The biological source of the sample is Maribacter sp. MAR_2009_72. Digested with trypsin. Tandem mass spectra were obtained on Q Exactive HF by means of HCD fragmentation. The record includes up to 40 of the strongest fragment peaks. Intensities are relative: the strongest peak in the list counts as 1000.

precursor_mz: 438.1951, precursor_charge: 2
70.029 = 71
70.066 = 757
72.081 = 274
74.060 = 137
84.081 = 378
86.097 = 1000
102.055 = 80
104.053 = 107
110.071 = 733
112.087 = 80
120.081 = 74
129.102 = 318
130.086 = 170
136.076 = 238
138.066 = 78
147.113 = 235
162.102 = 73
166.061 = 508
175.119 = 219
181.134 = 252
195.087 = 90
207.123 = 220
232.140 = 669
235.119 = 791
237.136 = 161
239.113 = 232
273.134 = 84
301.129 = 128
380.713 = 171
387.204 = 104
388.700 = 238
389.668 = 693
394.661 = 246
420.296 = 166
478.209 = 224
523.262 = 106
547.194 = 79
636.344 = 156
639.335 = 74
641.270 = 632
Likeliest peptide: PHYMDGR
Certainty: 98%
Other contenders: none found
Mods: none
Formula: C37H54N12O11S
Calculated monoisotopic mass: 874.3756 Da
Precursor error: +0.1 ppm
Explained intensity: 51%
Backbone bonds with an ion: 5 of 6
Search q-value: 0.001
Measured neutral mass: 874.376 Da
Specificity: one end was not made by the enzyme
Stretches of unproven order: M4-D5
Assignments: [(235.12, "b2"), (70.07, "immonium P"), (110.07, "immonium H"), (389.67, "y6^2"), (232.14, "y2"), (641.27, "y5"), (136.08, "immonium Y"), (478.21, "y4"), (207.12, "a2"), (175.12, "y1"), (301.13, "internal HY"), (104.05, "immonium M"), (273.13, "internal HY-CO"), (112.09, "immonium R-NH3"), (547.19, "internal HYMD")]